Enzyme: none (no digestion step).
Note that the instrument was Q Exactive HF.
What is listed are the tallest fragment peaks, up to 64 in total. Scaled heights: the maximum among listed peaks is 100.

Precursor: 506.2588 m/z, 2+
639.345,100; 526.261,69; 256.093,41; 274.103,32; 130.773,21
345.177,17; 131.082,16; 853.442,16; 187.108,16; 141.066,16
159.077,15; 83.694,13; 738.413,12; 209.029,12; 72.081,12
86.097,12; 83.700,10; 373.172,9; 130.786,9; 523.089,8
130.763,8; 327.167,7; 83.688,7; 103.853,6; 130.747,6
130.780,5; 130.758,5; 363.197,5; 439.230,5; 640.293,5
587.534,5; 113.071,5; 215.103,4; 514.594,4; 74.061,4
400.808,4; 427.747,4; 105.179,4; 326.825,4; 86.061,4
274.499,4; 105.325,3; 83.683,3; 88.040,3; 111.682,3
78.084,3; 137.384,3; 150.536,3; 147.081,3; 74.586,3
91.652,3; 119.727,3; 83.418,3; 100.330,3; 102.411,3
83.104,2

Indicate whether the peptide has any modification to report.
No modifications to list.

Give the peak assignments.
439.230 y3 +TRY, 526.261 y4 +S, 639.345 y5 +L, 738.413 y6 +V, 853.442 y7 +D, 159.077 b2 +GT, 274.103 b3 +D, 373.172 b4 +V, 141.066 b2-18, 256.093 b3-18, 131.082 a2, 345.177 a4, 187.108 int(DV-28), 215.103 int(DV), 72.081 Imm-V, 74.061 Imm-T, 86.097 Imm-L/I, 88.040 Imm-D

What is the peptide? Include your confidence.
GTDVLSTRY (0.99)

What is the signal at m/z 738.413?
The ion at m/z 738.413 is y6, corresponding to the last 6 residues (VLSTRY), charge 1+.

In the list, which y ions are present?
y3, y4, y5, y6 and y7.

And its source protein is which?
Mast cell carboxypeptidase A (CPA3, P15088), residues 334 to 342.